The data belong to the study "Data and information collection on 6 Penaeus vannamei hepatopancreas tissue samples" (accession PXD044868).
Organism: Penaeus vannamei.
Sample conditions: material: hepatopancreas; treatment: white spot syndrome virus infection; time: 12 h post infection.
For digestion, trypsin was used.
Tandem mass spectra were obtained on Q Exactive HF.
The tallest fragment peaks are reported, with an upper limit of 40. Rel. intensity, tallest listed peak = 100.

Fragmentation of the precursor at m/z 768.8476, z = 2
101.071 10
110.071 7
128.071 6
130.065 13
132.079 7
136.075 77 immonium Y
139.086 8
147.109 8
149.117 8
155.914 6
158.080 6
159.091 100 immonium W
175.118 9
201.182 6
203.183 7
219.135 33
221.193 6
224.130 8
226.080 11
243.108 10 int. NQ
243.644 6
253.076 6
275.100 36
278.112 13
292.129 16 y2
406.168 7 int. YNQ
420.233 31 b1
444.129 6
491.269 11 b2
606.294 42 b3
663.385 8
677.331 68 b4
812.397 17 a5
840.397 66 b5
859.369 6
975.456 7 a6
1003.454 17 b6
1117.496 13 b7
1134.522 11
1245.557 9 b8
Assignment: [iTRAQ8plex]-DADAYYNQWS
Confidence: firm, 99%
Not ruled out: none
Precursor error: -1.9 ppm; Explained intensity: 66%; Observed mass: 1535.681 Da; Order taken from the database: W9-S10